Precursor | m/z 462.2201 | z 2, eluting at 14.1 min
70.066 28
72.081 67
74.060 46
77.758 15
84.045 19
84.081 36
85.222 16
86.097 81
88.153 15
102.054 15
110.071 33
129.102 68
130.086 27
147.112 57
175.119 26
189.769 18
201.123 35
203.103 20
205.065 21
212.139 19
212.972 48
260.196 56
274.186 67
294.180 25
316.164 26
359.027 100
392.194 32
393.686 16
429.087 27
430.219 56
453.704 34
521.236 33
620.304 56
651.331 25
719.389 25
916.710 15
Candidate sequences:
* M[Oxidation]GVVEC[Propionamide]AK: 99%
Modifications: oxidation on M1 and propionamide on C6
Molecular formula: C37H66N10O13S2
Precursor mass error: +0.5 ppm
Bond coverage: 5 of 7
Protein match: Proliferation-associated protein 2G4 (PA2G4, Q3ZBH5)
Position in protein: 291-298
Species: Bos taurus
Explained peaks: 72.081 is immonium V, 84.045 is immonium E-H2O, 84.081 is immonium K-NH3, 102.054 is immonium E, 129.102 is y(1)-H2O, 130.086 is y(1)-NH3, 147.112 is y(1), 201.123 is y(2)-NH3, 205.065 is b(2), 392.194 is y(3), 430.219 is precursor-CH4SO++, 453.704 is precursor-NH3++, 521.236 is y(4), 620.304 is y(5)

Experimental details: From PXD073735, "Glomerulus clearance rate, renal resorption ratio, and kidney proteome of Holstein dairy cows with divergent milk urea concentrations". Sample species: Bos taurus. The sample: strain: German Holstein; material: kidney cortex and medulla; medium: total mixed ration, 15% crude protein. The sample was digested using trypsin. Acquired on Q Exactive HF.